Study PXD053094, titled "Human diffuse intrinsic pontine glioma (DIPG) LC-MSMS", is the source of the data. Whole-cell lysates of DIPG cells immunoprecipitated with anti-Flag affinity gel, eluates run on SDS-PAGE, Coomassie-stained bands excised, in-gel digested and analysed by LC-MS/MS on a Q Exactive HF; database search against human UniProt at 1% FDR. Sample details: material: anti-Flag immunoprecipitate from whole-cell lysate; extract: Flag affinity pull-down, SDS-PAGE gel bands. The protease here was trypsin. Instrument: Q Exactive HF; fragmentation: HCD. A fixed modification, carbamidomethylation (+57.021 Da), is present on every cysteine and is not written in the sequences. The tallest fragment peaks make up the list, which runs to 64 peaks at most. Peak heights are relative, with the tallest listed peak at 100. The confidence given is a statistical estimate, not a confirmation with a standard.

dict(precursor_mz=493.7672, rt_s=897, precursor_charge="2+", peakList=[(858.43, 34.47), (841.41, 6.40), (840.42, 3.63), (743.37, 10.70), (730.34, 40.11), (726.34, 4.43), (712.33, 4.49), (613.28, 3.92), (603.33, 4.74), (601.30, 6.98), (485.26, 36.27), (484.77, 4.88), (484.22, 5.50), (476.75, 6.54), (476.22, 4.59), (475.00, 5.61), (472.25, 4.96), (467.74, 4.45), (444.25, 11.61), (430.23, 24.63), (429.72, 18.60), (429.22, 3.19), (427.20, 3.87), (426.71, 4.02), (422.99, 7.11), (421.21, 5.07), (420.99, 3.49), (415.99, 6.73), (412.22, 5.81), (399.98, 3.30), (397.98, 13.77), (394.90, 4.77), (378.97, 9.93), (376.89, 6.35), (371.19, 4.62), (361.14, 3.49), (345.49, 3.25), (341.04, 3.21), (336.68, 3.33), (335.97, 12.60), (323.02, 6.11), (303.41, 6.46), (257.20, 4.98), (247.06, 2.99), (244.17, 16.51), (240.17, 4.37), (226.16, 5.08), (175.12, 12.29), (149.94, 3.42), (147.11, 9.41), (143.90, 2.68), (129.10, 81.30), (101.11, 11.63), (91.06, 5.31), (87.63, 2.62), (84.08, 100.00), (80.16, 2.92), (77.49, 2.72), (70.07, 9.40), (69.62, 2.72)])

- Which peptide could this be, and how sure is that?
  KKEENNPK
Match probability: 99%

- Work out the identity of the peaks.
  imm K-NH3 = 84.08, y_1-H2O = 129.10, y_6 = 730.34, parent-NH3++ = 485.26, y_7 = 858.43, y_7++ = 429.72, y_2 = 244.17, a_1 = 101.11, b_6 = 743.37, y_1 = 147.11, imm P = 70.07, y_5 = 601.30, y_7-NH3 = 841.41, y_2-H2O = 226.16, y_7-NH3++ = 421.21, b_2 = 257.20, y_4 = 472.25, parent-H2O++ = 484.77, y_6-H2O = 712.33, b_6-NH3 = 726.34, b_2-NH3 = 240.17, b_7 = 840.42

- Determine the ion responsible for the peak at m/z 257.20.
  The ion b_2 accounts for m/z 257.20: the first 2 residues (KK), charge 1+.

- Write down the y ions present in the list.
  y1, y2, y4, y5, y6 and y7.